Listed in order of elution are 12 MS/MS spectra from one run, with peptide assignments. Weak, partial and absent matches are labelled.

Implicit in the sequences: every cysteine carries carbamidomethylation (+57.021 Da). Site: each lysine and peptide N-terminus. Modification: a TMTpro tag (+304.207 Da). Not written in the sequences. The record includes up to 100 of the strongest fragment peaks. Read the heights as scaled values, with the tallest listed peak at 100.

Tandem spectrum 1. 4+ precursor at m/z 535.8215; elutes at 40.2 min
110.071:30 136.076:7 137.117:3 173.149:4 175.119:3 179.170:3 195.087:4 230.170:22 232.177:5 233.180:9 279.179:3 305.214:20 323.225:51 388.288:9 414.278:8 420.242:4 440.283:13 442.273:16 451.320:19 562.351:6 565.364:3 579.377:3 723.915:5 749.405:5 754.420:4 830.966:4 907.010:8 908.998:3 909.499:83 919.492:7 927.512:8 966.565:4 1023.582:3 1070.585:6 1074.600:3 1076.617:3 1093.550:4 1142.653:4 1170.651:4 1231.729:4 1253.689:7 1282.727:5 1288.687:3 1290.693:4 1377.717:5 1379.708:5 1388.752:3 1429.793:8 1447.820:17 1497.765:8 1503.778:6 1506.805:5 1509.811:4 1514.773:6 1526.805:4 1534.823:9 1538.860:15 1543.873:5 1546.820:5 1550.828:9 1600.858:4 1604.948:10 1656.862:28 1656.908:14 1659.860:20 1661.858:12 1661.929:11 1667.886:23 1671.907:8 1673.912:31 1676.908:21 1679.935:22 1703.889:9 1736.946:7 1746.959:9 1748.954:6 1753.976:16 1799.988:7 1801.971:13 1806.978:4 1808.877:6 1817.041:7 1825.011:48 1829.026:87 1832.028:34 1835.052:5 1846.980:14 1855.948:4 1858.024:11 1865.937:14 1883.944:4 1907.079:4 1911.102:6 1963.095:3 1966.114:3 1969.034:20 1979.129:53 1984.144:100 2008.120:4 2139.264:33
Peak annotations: none
Top hit: not identified

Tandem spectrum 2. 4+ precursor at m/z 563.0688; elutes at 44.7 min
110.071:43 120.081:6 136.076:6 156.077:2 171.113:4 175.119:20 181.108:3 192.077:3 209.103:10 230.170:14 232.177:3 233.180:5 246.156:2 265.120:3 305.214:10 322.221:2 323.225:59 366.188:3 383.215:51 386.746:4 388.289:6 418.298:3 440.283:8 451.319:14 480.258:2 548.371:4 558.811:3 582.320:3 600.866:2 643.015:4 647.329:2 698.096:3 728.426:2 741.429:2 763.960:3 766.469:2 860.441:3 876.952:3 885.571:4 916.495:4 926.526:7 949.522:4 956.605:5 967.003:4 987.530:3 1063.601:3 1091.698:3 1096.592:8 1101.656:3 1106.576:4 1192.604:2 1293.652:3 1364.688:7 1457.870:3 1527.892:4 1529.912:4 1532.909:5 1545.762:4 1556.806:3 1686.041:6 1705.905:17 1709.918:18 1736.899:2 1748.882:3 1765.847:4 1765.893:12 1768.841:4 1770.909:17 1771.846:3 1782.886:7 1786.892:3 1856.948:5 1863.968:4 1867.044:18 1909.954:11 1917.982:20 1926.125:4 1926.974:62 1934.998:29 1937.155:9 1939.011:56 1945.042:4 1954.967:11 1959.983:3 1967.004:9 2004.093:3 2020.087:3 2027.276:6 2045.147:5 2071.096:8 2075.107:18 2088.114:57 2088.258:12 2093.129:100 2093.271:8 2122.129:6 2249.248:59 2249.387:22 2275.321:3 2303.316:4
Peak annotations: none
Top hit: no peptide assigned

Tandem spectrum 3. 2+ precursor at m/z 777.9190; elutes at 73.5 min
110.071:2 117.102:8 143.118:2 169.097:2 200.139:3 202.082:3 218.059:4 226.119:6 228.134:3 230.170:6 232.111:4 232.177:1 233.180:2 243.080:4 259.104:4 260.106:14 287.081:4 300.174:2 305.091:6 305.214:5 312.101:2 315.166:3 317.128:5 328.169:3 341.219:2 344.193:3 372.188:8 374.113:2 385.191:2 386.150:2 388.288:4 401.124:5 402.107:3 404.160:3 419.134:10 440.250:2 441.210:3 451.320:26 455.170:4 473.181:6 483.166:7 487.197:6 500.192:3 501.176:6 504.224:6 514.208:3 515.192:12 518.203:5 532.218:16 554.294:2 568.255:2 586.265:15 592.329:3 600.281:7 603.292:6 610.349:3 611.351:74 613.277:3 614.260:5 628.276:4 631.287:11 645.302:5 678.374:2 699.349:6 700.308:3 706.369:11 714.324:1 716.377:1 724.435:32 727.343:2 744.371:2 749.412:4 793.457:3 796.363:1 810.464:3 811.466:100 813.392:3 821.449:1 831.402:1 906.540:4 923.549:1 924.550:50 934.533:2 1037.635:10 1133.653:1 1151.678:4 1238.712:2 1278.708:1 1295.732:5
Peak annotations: none
Top hit: none found

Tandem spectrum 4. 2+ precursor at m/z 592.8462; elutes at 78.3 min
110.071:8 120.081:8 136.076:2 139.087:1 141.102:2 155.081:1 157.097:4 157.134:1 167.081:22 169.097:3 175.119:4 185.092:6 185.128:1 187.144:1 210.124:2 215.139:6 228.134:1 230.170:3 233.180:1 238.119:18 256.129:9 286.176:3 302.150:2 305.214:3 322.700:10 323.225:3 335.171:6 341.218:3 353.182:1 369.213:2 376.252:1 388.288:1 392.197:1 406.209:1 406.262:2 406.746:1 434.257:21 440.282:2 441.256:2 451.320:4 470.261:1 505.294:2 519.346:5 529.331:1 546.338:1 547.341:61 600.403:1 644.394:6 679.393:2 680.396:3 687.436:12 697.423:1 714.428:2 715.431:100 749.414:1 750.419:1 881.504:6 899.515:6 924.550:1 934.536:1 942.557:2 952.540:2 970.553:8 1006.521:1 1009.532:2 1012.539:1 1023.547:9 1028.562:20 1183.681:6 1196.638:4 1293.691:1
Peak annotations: none
Top hit: no reliable match

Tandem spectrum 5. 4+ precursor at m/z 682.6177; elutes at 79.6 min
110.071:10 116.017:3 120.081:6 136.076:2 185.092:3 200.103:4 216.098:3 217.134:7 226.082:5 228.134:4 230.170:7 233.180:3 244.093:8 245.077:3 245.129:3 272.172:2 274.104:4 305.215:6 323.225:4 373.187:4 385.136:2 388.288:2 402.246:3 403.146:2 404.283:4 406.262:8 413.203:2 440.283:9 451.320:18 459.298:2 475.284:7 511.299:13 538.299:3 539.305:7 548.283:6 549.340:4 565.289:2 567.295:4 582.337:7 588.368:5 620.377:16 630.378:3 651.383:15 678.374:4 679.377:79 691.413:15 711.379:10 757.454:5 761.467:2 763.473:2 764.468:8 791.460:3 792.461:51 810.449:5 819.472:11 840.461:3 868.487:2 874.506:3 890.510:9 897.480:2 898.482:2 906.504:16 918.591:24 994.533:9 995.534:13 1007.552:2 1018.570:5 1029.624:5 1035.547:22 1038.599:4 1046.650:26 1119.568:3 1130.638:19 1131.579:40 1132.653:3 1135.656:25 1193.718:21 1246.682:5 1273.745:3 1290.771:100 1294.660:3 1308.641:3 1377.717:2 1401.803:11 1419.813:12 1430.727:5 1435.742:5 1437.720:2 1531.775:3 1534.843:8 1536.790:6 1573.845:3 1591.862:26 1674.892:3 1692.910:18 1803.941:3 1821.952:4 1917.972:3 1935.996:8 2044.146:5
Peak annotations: none
Top hit: not identified

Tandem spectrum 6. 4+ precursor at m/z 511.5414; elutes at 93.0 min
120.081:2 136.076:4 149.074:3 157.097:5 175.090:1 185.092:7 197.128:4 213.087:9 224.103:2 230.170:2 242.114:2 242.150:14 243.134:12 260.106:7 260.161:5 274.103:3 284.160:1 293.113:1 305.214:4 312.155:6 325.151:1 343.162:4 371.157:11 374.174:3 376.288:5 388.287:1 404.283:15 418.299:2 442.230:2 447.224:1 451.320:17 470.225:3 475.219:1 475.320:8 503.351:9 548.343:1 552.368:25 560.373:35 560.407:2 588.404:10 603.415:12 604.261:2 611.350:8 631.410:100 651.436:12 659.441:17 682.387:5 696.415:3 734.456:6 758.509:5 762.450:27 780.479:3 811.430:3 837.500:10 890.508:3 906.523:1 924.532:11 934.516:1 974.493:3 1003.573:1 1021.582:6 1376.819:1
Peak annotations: none
Top hit: no reliable match

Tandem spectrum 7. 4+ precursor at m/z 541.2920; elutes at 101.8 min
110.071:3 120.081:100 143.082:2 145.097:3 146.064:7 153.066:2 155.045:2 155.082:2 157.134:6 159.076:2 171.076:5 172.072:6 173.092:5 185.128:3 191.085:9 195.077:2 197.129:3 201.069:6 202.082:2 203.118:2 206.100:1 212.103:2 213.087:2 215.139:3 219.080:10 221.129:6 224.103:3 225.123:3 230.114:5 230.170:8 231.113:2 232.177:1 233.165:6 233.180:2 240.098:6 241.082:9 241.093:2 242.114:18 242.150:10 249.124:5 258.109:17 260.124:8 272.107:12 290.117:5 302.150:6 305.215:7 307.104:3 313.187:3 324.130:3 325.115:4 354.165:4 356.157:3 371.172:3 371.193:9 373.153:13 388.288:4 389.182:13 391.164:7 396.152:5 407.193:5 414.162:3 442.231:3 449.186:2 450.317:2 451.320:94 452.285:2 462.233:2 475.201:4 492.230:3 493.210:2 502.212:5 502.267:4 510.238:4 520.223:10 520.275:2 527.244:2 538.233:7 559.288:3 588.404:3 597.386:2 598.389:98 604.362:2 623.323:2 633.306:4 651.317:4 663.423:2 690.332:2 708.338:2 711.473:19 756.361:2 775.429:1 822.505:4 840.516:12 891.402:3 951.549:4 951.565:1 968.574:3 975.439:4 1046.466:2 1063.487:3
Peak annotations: none
Top hit: no confident match

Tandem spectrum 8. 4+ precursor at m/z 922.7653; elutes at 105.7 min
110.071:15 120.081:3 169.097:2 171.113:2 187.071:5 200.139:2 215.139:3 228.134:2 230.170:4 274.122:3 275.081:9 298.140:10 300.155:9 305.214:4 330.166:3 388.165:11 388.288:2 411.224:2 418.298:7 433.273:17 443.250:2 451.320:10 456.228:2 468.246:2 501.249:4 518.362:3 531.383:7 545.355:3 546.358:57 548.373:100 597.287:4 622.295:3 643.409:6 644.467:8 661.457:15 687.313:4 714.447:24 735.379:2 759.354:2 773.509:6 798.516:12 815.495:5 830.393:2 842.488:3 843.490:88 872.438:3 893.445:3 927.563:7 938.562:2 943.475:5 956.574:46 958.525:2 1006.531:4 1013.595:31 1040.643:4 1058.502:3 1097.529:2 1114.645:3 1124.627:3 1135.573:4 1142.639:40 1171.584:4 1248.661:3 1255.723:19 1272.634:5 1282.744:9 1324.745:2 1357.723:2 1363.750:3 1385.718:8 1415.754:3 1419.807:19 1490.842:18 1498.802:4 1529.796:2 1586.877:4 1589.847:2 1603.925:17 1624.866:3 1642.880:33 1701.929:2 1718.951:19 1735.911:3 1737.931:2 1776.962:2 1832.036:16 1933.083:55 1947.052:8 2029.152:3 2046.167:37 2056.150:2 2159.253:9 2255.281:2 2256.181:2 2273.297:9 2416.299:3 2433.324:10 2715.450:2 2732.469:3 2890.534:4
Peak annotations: none
Top hit: unassigned

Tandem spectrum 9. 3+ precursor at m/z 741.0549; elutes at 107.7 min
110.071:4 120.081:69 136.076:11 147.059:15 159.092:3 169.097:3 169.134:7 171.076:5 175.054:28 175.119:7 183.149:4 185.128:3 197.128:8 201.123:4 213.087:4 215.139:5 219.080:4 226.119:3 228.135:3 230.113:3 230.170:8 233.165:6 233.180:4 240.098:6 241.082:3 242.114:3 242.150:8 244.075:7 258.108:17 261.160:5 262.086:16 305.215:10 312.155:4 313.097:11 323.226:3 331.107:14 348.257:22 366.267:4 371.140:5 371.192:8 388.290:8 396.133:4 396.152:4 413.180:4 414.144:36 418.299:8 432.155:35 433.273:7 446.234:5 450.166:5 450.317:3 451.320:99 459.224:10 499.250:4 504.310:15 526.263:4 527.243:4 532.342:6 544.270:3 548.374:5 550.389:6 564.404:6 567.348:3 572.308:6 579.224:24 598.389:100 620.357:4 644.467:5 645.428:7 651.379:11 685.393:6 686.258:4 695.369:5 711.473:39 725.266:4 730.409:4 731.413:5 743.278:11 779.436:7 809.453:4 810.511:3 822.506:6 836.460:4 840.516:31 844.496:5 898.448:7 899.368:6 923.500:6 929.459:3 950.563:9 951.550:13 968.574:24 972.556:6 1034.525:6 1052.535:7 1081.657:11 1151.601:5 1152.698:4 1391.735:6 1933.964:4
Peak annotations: none
Top hit: unknown

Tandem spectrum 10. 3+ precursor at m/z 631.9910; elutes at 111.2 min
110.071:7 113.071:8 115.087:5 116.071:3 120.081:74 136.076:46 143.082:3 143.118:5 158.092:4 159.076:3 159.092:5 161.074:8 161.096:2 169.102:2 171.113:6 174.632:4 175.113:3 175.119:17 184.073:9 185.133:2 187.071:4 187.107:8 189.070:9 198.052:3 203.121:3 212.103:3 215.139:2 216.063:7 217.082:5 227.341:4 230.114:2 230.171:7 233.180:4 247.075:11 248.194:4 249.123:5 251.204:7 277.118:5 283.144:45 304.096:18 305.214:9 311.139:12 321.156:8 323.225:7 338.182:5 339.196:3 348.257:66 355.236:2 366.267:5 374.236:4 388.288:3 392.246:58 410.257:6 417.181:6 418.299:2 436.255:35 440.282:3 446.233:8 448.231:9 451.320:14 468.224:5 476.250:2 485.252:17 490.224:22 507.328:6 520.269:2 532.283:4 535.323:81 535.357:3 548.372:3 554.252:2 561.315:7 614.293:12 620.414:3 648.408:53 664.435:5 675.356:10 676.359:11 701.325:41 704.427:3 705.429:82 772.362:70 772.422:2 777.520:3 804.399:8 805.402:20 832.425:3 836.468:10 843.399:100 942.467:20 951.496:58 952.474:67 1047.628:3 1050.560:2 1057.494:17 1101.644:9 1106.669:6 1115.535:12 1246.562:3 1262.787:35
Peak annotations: none
Top hit: unidentified

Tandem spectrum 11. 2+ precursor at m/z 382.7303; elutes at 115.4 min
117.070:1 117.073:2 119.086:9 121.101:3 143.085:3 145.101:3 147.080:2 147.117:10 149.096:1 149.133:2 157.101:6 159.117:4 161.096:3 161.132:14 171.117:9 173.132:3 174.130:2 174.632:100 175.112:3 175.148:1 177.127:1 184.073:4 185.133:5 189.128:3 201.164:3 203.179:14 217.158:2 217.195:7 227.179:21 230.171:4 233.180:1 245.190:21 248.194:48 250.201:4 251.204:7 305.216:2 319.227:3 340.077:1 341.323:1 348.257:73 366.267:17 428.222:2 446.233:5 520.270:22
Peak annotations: none
Top hit: unassigned

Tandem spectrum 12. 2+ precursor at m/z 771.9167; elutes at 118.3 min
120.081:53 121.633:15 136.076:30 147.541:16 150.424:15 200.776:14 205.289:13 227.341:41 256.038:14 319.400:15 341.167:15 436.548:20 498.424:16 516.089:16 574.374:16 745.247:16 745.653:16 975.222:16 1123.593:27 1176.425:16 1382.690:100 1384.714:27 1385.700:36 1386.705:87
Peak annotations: none
Top hit: no reliable match

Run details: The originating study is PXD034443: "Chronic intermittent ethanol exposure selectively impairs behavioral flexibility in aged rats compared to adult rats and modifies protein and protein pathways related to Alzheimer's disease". The sample is from Rattus norvegicus. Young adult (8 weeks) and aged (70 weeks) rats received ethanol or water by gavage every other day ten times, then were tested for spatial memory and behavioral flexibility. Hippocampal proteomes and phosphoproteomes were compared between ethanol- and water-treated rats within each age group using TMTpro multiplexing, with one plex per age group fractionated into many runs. Experimental condition: material: hippocampus; time: young adult (8 weeks old at start); tmt mix: ethanol gavage and water gavage rats; fraction: 7. Digest: trypsin. Mass spectrometer: Q Exactive HF.